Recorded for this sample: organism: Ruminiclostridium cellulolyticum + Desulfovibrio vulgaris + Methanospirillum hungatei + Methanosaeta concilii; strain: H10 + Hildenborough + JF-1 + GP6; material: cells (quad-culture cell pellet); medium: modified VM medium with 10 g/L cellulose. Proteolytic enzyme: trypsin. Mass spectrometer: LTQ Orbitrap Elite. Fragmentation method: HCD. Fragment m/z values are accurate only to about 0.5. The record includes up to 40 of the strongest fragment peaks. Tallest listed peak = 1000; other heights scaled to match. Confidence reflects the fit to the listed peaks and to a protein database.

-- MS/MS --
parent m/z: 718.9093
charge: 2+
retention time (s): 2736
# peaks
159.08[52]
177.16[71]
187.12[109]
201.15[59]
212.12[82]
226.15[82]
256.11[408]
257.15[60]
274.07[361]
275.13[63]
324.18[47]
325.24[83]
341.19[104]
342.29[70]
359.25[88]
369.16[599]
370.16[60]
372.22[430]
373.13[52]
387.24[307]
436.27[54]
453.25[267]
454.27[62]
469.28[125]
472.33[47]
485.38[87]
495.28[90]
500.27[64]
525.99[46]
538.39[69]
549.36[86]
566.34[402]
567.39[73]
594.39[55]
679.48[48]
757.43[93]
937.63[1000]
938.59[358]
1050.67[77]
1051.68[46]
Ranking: {"DASLIPNLQIPQK": 0.99}
Modifications: none | Elemental formula: C64H109N17O20 | Monoisotopic mass: 1435.8035 Da | Matched intensity: 67% | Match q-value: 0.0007 | Protein's organism: Ruminiclostridium cellulolyticum | Precursor neutral mass: 1435.804 Da | Stretches of unproven order: D1-A2, P6-Q9, P11-K13
Ions assigned: {"159.08": "a2", "187.12": "b2", "256.11": "b3-H2O", "274.07": "b3", "359.25": "a4", "369.16": "b4-H2O", "372.22": "y3", "373.13": "y3 13C", "387.24": "b4", "469.28": "y8²⁺", "472.33": "a5", "485.38": "y4", "500.27": "b5", "525.99": "y9²⁺", "937.63": "y8", "938.59": "y8 13C", "1050.67": "y9", "1051.68": "y9 13C"}